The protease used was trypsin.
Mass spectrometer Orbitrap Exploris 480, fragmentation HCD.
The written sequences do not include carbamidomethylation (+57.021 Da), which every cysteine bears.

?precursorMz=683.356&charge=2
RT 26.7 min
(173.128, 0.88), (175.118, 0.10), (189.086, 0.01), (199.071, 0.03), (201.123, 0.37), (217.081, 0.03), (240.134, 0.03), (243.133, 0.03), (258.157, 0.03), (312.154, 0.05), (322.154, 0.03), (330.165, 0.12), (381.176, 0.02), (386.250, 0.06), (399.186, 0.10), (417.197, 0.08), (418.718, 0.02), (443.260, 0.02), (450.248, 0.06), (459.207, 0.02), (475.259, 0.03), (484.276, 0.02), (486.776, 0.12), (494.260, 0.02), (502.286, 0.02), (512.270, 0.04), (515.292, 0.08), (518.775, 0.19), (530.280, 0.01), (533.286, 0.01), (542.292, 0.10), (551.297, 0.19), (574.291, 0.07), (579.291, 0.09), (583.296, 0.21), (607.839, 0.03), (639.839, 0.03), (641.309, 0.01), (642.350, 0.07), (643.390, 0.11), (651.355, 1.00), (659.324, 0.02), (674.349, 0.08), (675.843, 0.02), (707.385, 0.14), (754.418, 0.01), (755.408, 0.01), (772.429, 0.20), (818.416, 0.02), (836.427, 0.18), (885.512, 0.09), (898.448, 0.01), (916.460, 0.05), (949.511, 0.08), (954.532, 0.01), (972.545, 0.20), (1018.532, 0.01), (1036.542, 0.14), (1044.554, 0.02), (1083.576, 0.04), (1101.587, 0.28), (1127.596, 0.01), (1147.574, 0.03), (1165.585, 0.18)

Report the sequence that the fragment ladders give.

Precursor m/z 683.356 at 2+ works out to 1364.697 Da neutral mass.

y ladder (C-terminus first), start = water + proton (19.018):
y1 175.118: +156.100 = R
y2 322.154: +147.036 = M(+15.99)
y3 450.248: +128.094 = K
y4 579.291: +129.043 = E
y5 707.385: +128.094 = K
y6 836.427: +129.042 = E
y7 949.511: +113.084 = L/I
y8 1036.542: +87.031 = S
y9 1165.585: +129.043 = E
MH+ exceeds the last y ion by 200.12, corresponding to maybe L/I + S, or T + V; order not shown

Take a proton (1.007) as the start and read the b series from the N-terminus:
b2 201.123: +200.116 = maybe L/I + S, or T + V; order not shown
b3 330.165: +129.042 = E
b4 417.197: +87.032 = S
b5 530.280: +113.083 = L/I
b6 659.324: +129.044 = E
b8 916.460: +257.136 = maybe A + W, or E + K, or R + T; order not shown
b9 1044.554: +128.094 = K
Spacing between the final b ion and MH+ minus water: 303.14 = maybe M(+15.99) + R; order not shown

Result: {200.116}ESLEKEKM[+15.9949]R, incomplete where a mass is shown. Any L could be I.

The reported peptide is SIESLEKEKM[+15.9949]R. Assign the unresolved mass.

200.116 Da is SI, whose residues add up to 200.116.
Whole peptide: calculated 1364.697 Da, measured 1364.697.

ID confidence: 0.99
Fragment assignments: 175.118 y1 +R, 322.154 y2 +M[+15.9949], 450.248 y3 +K, 579.291 y4 +E, 707.385 y5 +K, 836.427 y6 +E, 418.718 y6++, 949.511 y7 +L, 475.259 y7++, 1036.542 y8 +S, 518.775 y8++, 1165.585 y9 +E, 583.296 y9++, 639.839 y10++ +I, 201.123 b2 +SI, 330.165 b3 +E, 417.197 b4 +S, 530.280 b5 +L, 659.324 b6 +E, 916.460 b8 +KE, 1044.554 b9 +K, 258.157 y2-CH4SO, 386.250 y3-CH4SO, 515.292 y4-CH4SO, 643.390 y5-CH4SO, 772.429 y6-CH4SO, 818.416 y6-H2O, 885.512 y7-CH4SO, 443.260 y7-CH4SO++, 972.545 y8-CH4SO, 1018.532 y8-H2O, 486.776 y8-CH4SO++, 1101.587 y9-CH4SO, 1147.574 y9-H2O, 551.297 y9-CH4SO++, 574.291 y9-H2O++, 607.839 y10-CH4SO++, 312.154 b3-H2O, 399.186 b4-H2O, 512.270 b5-H2O, 641.309 b6-H2O, 898.448 b8-H2O, 1127.596 b10-CH4SO, 173.128 a2, 502.286 a5, 651.355 precursor-CH4SO++, 674.349 precursor-H2O++, 189.086 internal ES-CO, 199.071 internal ES-H2O, 217.081 internal ES, 243.133 internal IE, 459.207 internal ESLE